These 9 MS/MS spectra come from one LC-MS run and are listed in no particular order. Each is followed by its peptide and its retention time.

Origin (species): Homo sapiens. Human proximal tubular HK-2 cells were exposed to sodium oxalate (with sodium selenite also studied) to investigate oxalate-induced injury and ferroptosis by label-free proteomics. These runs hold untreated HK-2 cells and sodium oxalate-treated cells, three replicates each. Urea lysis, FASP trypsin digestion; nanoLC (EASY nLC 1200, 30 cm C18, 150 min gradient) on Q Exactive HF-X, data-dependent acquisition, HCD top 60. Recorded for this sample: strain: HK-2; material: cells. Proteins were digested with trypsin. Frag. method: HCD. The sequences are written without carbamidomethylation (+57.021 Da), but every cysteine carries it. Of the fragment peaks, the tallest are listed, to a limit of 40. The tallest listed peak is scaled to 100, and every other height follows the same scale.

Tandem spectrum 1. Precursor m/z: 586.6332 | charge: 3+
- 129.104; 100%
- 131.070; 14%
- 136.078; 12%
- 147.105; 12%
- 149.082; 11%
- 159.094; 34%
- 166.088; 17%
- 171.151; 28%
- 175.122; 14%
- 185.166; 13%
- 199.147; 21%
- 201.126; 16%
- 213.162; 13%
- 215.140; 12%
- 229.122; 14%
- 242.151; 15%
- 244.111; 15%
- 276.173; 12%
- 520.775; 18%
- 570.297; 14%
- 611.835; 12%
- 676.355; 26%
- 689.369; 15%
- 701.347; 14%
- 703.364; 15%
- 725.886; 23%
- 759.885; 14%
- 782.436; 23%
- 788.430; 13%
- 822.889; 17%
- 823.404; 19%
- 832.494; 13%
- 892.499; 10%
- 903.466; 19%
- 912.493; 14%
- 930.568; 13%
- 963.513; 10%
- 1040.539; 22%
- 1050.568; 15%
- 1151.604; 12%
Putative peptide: IGWFDVHDVGELNTR, probability 99%
Interpreted peaks: 159.094 is imm(W) | 175.122 is y1 | 276.173 is y2 | 570.297 is y10(2+) | 689.369 is y6 | 701.347 is y12(2+) | 788.430 is y7 | 822.889 is y14(2+) | 903.466 is y8 | 1040.539 is y9
RT (min): 81.0

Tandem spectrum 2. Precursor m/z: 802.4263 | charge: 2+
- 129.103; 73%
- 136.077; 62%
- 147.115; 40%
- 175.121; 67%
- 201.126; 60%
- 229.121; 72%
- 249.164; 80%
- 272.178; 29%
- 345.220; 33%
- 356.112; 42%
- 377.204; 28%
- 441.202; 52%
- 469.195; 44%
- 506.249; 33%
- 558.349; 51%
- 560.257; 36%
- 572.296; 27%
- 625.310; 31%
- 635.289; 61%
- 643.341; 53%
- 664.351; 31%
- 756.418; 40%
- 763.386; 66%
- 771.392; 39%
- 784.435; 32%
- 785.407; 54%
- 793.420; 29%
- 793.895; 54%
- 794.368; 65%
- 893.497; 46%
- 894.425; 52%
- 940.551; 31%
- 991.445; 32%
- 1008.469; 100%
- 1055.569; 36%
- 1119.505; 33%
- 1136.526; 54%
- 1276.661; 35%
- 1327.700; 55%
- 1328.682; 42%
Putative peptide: YIGSQDALIAHYPR, probability 99%
Interpreted peaks: 136.077 is imm(Y) | 175.121 is y1 | 249.164 is a2 | 272.178 is y2 | 572.296 is y4 | 643.341 is y5 | 664.351 is y12(2+) | 756.418 is y6 | 793.420 is parent-18(2+) | 793.895 is parent-17(2+) | 940.551 is y8 | 1055.569 is y9 | 1327.700 is y12
RT (min): 31.7

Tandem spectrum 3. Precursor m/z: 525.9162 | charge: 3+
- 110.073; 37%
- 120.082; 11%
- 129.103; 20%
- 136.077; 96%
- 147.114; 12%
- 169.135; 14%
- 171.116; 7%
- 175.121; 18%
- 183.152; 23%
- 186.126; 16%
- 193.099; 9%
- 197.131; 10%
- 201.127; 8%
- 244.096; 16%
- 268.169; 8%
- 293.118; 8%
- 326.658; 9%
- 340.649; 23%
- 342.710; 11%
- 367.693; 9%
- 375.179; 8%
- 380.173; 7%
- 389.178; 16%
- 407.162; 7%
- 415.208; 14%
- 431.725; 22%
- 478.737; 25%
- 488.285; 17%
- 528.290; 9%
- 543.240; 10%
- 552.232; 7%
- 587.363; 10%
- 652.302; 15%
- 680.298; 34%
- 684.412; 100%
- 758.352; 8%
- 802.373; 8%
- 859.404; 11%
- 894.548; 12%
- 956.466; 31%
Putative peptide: GGYENVPTDDIHMK, probability 99%
Interpreted peaks: 110.073 is imm(H) | 129.103 is y1-18 | 136.077 is imm(Y) | 147.114 is y1 | 407.162 is b4 | 415.208 is y3 | 478.737 is y8(2+) | 528.290 is y4 | 758.352 is y6 | 859.404 is y7 | 956.466 is y8
RT (min): 22.0

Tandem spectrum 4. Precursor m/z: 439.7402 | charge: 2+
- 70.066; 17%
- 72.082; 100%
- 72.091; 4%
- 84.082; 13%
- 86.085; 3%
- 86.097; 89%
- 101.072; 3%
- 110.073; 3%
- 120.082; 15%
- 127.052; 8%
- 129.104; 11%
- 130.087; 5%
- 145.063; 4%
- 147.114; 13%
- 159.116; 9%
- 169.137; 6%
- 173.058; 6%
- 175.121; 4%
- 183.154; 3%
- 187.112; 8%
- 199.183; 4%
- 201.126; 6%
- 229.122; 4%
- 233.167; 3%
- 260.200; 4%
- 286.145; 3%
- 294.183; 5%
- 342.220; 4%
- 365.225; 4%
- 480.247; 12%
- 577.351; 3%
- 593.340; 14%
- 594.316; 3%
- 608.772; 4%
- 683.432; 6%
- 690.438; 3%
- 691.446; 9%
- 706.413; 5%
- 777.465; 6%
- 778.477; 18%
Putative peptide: GDLLDAFK, probability 99%
Interpreted peaks: 84.082 is imm(K-17) | 86.097 is imm(L/I) | 120.082 is imm(F) | 129.104 is y1-18 | 130.087 is y1-17 | 145.063 is a2 | 147.114 is y1 | 173.058 is b2 | 286.145 is b3 | 294.183 is y2 | 365.225 is y3 | 480.247 is y4 | 593.340 is y5 | 706.413 is y6
RT (min): 63.2

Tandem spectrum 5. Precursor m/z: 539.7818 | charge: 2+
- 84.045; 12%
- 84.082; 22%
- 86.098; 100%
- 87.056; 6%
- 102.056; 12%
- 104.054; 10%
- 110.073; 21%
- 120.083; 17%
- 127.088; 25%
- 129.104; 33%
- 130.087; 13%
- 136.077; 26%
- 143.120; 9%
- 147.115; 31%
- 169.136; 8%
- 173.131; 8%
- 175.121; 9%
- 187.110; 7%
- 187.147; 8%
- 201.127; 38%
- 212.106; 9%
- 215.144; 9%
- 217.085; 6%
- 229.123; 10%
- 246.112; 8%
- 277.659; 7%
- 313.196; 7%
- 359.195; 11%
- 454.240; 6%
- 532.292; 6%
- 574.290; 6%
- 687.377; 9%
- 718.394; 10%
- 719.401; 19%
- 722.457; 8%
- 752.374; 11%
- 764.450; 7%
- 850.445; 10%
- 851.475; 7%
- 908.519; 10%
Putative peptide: DLYLNTPDK, probability 99%
Interpreted peaks: 84.082 is imm(K-17) | 86.098 is imm(L/I) | 87.056 is imm(N) | 129.104 is y1-18 | 130.087 is y1-17 | 136.077 is imm(Y) | 147.115 is y1 | 201.127 is a2 | 229.123 is b2 | 359.195 is y3 | 574.290 is y5 | 687.377 is y6 | 850.445 is y7
RT (min): 26.9

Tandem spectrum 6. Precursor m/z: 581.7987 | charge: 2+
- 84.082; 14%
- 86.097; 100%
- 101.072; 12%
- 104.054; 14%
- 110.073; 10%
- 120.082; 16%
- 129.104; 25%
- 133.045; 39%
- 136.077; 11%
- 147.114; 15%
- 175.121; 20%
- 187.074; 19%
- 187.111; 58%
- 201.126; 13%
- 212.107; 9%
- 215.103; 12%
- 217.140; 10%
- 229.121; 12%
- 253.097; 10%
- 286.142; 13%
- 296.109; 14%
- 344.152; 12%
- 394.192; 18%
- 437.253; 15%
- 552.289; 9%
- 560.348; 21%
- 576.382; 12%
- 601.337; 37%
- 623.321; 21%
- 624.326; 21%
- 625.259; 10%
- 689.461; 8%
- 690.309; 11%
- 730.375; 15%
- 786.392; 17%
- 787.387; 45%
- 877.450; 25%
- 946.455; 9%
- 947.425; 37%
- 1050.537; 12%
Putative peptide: GEVFEPTVER, probability 99%
Interpreted peaks: 120.082 is imm(F) | 175.121 is y1 | 187.074 is b2 | 286.142 is b3 | 601.337 is y5 | 730.375 is y6 | 877.450 is y7
RT (min): 25.2

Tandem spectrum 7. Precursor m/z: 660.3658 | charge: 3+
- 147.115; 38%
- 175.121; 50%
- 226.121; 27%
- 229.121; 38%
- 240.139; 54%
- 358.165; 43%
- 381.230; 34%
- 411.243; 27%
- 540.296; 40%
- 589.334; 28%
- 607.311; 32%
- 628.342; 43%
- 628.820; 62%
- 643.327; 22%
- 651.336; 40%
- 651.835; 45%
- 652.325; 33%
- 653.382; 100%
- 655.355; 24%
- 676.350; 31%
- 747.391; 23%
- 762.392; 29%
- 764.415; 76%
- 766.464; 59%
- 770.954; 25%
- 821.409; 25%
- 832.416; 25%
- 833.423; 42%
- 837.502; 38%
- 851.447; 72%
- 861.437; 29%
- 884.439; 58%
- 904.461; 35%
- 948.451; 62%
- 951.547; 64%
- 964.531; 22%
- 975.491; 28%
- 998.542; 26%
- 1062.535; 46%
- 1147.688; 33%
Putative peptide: VDSHHQKPVNAIIEHVR, probability 99%
Interpreted peaks: 175.121 is y1 | 540.296 is y4 | 607.311 is b11(2+) | 653.382 is y5 | 766.464 is y6 | 770.954 is y13(2+) | 832.416 is b7 | 837.502 is y7 | 951.547 is y8 | 1147.688 is y10
RT (min): 18.1

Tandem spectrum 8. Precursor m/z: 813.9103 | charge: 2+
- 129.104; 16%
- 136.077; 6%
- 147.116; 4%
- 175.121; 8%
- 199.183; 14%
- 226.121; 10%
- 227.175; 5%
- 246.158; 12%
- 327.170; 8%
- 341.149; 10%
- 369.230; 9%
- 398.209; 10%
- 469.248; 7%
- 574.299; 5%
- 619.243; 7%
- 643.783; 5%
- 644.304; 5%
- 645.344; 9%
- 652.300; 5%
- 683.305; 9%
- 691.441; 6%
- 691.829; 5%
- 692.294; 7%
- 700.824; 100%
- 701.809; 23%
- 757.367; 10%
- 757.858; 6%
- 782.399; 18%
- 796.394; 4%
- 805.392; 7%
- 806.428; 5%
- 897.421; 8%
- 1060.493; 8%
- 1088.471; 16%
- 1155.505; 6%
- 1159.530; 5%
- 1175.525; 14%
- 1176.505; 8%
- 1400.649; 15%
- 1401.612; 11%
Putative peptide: ILPQDYDHAQAEAR, probability 99%
Interpreted peaks: 136.077 is imm(Y) | 175.121 is y1 | 199.183 is a2 | 226.121 is int PQ | 227.175 is b2 | 246.158 is y2 | 341.149 is int PQD | 574.299 is y5 | 619.243 is int PQDYD | 643.783 is y11-17(2+) | 645.344 is y6 | 652.300 is y11(2+) | 691.829 is y12-18(2+) | 692.294 is y12-17(2+) | 700.824 is y12(2+) | 757.367 is y13(2+) | 782.399 is y7 | 805.392 is parent-17(2+) | 897.421 is y8 | 1060.493 is y9 | 1175.525 is y10 | 1400.649 is y12
RT (min): 19.0

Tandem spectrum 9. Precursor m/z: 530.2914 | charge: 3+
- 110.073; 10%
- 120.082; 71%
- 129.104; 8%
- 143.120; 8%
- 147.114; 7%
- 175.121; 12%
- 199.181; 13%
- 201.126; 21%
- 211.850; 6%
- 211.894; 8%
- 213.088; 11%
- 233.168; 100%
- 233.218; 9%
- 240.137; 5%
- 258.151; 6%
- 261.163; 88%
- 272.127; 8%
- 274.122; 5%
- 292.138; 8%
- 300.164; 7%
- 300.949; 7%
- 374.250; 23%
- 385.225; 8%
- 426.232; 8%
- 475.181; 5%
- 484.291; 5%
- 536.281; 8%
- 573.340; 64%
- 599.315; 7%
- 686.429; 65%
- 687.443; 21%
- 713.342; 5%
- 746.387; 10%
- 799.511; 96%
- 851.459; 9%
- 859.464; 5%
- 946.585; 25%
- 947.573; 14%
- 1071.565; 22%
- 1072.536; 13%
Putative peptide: IFGSIPDIFDVHTK, probability 99%
Interpreted peaks: 110.073 is imm(H) | 120.082 is imm(F) | 129.104 is y1-18 | 147.114 is y1 | 201.126 is int SI | 213.088 is int PD | 233.168 is a2 | 261.163 is b2 | 300.164 is y5(2+) | 385.225 is y3 | 484.291 is y4 | 536.281 is y9(2+) | 599.315 is y5 | 746.387 is y6 | 859.464 is y7 | 1071.565 is y9
RT (min): 107.3